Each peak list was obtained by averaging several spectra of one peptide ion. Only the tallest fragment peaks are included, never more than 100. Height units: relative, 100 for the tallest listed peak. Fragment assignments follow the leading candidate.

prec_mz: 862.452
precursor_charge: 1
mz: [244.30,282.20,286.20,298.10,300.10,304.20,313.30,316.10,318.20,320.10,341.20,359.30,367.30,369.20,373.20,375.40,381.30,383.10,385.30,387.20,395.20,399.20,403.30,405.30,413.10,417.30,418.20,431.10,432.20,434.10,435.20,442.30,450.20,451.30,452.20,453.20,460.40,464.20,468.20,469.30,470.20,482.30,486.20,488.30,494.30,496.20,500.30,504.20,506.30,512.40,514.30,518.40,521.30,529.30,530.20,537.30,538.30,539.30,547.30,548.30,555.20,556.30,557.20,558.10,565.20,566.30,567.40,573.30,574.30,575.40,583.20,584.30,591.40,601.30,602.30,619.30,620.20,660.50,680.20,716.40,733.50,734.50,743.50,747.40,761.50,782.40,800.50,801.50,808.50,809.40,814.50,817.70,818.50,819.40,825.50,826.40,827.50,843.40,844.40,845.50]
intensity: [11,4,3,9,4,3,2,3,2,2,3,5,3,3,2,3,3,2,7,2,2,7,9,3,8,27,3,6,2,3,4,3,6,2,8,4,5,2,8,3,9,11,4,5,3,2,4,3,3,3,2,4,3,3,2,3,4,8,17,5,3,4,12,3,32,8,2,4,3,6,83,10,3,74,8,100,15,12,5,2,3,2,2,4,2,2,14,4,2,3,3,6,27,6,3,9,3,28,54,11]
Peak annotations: y2+ = 244.30, y5+ = 547.30, y6+ = 660.50, b4+ = 403.30, b6+ = 619.30, b6-H2O+ = 601.30, parent-H2O+ = 844.40, y5+ iso1 = 548.30, b6-H2O+ iso1 = 602.30, b6+ iso1 = 620.20
Best candidate: TTLSTDPK, 0.99
Elemental formula: C36H63N9O15; Taxon: Escherichia coli

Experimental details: Biological source: Escherichia coli. For these spectra the fragmentation method was CID. Low-resolution MS/MS; allow 0.5 m/z on fragment masses.